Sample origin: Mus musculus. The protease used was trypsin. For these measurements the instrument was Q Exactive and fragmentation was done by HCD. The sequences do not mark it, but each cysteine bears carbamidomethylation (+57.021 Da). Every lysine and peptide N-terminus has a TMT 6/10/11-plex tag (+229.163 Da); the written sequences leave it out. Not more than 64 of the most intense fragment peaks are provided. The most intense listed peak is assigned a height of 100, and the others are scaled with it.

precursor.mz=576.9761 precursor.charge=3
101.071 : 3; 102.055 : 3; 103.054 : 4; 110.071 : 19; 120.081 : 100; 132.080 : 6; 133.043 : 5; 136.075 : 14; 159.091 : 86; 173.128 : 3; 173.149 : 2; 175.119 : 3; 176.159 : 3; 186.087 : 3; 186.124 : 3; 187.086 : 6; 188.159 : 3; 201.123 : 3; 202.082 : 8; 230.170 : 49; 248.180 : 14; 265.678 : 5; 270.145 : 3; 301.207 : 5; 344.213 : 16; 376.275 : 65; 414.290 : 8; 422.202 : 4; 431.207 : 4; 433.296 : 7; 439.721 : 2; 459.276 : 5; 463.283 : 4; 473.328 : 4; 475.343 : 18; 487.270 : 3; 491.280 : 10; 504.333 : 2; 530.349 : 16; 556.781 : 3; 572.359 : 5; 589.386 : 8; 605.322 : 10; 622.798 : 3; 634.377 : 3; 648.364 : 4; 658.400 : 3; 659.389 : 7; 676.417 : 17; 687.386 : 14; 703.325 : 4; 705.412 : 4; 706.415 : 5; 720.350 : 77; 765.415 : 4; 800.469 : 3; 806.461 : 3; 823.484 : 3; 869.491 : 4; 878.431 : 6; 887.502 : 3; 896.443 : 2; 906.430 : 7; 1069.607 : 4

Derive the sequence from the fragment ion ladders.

The precursor, m/z 576.9761 with charge state 3+, has neutral mass 1727.906 Da.

y-ion ladder, read starting at the C-terminus, from H2O plus a proton (19.018):
y1 376.275: +357.257 = K(+229.16)
y2 475.343: +99.068 = V
y3 589.386: +114.043 = N
y4 676.417: +87.031 = S
y5 823.484: +147.067 = F
Whole peptide (MH+) minus the last y ion: 905.43 = a gap, not read here

b series, reading in from the N-terminus, initial value a proton (1.007):
b1 344.213: +343.206 = N with the terminal +229.16
b2 491.280: +147.067 = F
b3 605.322: +114.042 = N
b4 720.350: +115.028 = D
b5 906.430: +186.080 = W

The assignment is NFNDWFSNVK, and calculation gives its mass as 1727.904 Da.

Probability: 99%
Ions assigned:
120.081  immonium F
159.091  immonium W
202.082  internal SN
230.170  whole tag
344.213  b(1)
376.275  y(1)
463.283  a(2)
475.343  y(2)
491.280  b(2)
572.359  y(3)-NH3
589.386  y(3)
605.322  b(3)
659.389  y(4)-NH3
676.417  y(4)
703.325  b(4)-NH3
720.350  b(4)
806.461  y(5)-NH3
823.484  y(5)
878.431  a(5)
906.430  b(5)
Looks chimeric with: AGTLDLSLSLPGK (3+), giving y(2) 433.296, b(3) 459.276, y(3) 530.349, b(5) 687.386, b(6) 800.469, b(7) 887.502